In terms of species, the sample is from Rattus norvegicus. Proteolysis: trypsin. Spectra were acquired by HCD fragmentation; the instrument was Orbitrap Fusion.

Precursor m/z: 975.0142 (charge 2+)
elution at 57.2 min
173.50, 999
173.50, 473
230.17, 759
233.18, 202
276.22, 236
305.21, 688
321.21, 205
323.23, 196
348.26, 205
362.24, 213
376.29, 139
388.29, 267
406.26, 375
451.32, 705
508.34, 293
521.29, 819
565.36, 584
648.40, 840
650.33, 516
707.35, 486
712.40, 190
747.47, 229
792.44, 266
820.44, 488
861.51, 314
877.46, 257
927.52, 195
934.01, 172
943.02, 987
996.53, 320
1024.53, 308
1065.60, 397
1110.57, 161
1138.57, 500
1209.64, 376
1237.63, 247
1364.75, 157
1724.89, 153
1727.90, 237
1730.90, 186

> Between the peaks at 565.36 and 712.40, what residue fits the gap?
gap=147.04; residue=methionine (M) with oxidation; residue mass=147.04

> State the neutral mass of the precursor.
Applying (m/z − 1.00728) × 2 yields 1948.014 Da.

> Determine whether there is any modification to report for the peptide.
Yes, the peptide carries a TMTpro tag on the N-terminus, oxidation on M10 and a TMTpro tag on K13.

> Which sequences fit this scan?
(tmtpro)-TDEGLGFNVM(ox)GGK(tmtpro)
Confidence: very strong

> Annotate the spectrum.
305.21 [tag ion]; 406.26 [b1]; 451.32 [y1]; 508.34 [y2]; 521.29 [b2]; 565.36 [y3]; 648.40 [y4-CH4SO]; 650.33 [b3]; 707.35 [b4]; 712.40 [y4]; 747.47 [y5-CH4SO]; 792.44 [a5]; 820.44 [b5]; 861.51 [y6-CH4SO]; 877.46 [b6]; 943.02 [precursor-CH4SO++]; 996.53 [a7]; 1024.53 [b7]; 1065.60 [y8-CH4SO]; 1110.57 [a8]; 1138.57 [b8]; 1209.64 [a9]; 1237.63 [b9]; 1364.75 [y11-CH4SO]